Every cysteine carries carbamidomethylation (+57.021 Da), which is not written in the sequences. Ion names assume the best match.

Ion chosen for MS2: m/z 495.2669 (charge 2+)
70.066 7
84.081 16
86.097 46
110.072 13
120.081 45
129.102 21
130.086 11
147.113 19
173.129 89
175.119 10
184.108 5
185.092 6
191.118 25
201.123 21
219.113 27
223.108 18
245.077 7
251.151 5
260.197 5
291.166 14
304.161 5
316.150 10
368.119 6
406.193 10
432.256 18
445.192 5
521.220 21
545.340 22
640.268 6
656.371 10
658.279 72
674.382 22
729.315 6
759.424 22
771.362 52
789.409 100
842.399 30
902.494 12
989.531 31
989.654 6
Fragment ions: y1+ +R at 175.119 | y2+ +E at 304.161 | y3+ +K at 432.256 | y4+ +I at 545.340 | y5+ +E at 674.382 | y6+ +D at 789.409 | y7+ +L at 902.494 | b2+ +SL at 201.123 | b3+ +D at 316.150 | b4+ +E at 445.192 | y5-H2O+ at 656.371 | a2+ at 173.129 | p+ at 989.531 | internal DE at 245.077 | imm(K-NH3) at 84.081 | imm(L/I) at 86.097
Proposed peptides:
- SLDEIKER | 0.99
Modifications: none | Precursor error: +0.3 ppm | Bond coverage: 7 of 7 | Taxon: Candidatus Nitrosocaldus

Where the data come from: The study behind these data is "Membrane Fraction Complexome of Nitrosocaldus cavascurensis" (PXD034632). The sample is from Candidatus Nitrosocaldus cavascurensis. Experimental condition: material: cell membrane fraction; medium: freshwater medium with 1 mM ammonium chloride and 1 mM pyruvate; setting: bioreactor batch culture at 68 °C, pH 7.0; extract: n-dodecyl-beta-D-maltoside solubilized membrane proteins, blue-native PAGE gel bands. Digested with trypsin. Mass spectrometer: Q Exactive HF. The software merged each recognised isotope cluster into one peak at charge 1.